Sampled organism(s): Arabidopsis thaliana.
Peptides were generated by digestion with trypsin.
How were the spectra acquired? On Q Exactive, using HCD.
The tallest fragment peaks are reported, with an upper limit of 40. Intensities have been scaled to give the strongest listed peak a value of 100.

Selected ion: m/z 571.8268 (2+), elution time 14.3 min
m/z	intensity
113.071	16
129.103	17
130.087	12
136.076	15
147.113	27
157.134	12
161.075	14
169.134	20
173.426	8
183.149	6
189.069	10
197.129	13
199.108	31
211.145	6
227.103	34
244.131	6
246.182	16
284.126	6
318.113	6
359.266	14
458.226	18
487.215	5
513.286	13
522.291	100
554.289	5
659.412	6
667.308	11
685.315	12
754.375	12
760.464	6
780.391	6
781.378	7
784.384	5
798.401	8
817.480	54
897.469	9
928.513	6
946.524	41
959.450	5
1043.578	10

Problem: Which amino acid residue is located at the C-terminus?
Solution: K, lysine.

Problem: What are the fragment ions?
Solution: y1 +K (147.113); y2 +V (246.182); y3 +L (359.266); y6 +NSV (659.412); y7 +T (760.464); y8 +G (817.480); y9 +E (946.524); y10 +P (1043.578); y10++ (522.291); b2 +VP (197.129); b7 (685.315); b8 +V (784.384); b9 +L (897.469); y1-H2O (129.103); y1-NH3 (130.087); y9-H2O (928.513); y10-H2O++ (513.286); b7-H2O (667.308); a2 (169.134); int. PE-CO (199.108); int. PE (227.103); int. PEG (284.126)

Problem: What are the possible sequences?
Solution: VPEGTNSVLVK
Match confidence: very high
Next best: none in contention

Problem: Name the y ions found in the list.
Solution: y1, y2, y3, y6, y7, y8, y9 and y10.